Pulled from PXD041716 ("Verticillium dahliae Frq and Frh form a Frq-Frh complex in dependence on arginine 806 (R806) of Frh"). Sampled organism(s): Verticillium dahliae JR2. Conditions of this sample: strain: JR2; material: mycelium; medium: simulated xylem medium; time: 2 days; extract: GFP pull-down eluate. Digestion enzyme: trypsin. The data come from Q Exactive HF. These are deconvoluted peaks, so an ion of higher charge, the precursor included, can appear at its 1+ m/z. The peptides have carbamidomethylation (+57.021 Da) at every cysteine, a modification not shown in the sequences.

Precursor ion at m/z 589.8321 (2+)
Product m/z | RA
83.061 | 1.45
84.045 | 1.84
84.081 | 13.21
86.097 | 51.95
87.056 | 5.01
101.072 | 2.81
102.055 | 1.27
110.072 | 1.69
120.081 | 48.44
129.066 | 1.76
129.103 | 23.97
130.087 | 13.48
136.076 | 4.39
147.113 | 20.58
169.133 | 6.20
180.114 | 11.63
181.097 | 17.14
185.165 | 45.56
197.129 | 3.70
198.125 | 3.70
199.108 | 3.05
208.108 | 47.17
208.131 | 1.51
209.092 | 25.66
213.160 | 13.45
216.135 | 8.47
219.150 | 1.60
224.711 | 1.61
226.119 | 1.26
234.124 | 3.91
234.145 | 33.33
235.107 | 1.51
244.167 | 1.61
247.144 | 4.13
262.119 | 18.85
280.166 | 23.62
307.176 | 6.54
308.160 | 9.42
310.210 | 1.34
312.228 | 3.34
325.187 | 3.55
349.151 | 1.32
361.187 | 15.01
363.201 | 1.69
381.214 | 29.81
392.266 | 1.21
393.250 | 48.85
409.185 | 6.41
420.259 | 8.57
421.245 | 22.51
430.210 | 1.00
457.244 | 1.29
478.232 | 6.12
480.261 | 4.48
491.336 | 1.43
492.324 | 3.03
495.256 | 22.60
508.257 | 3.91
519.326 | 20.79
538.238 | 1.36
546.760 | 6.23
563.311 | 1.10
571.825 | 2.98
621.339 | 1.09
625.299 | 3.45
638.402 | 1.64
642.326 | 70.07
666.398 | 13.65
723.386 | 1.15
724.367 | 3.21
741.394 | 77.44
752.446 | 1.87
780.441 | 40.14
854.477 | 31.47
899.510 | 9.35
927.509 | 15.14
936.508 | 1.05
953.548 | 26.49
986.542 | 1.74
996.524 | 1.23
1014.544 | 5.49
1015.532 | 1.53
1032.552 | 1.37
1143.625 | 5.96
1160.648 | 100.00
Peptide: QPVIVFNFSK (confidence 99%)
PTMs: none
Formula: C57H87N13O14
Theoretical neutral mass: 1177.6495 Da
Precursor mass error: +0.1 ppm
Share of listed intensity explained: 76%
Bonds covered: 8 of 9
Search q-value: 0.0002
Neutral mass: 1177.650 Da
Termini: one end was not made by the enzyme
Stretches of unproven order: Q1-P2
Matched peaks:
741.39 → y6
642.33 → y5
86.10 → imm. L/I
120.08 → imm. F
208.11 → b2-18
185.17 → internal VI-28
780.44 → b7-18
234.15 → y2
854.48 → y7
381.21 → y3
953.55 → y8
209.09 → b2-17
129.10 → y1-18
495.26 → y4
421.25 → b4-17
519.33 → b5-18
147.11 → y1
262.12 → internal FN
927.51 → b8-18
361.19 → internal VFN
666.40 → b6-18
130.09 → y1-17
213.16 → internal VI
84.08 → imm. K-17
308.16 → b3-17
420.26 → b4-18
216.14 → y2-18
307.18 → b3-18
409.19 → internal FNF
169.13 → internal PV-28
478.23 → y4-17
1014.54 → b9-18
87.06 → imm. N
247.14 → internal VF
234.12 → internal FN-28
508.26 → internal VFNF
197.13 → internal PV
198.13 → a2
325.19 → b3
625.30 → y5-17
312.23 → internal VIV
724.37 → y6-17
101.07 → a1
84.05 → imm. Q-17
363.20 → y3-18
219.15 → internal VF-28
1015.53 → b9-17
235.11 → internal FS
1032.55 → b9
310.21 → internal PVI
349.15 → internal NFS
226.12 → b2
723.39 → y6-18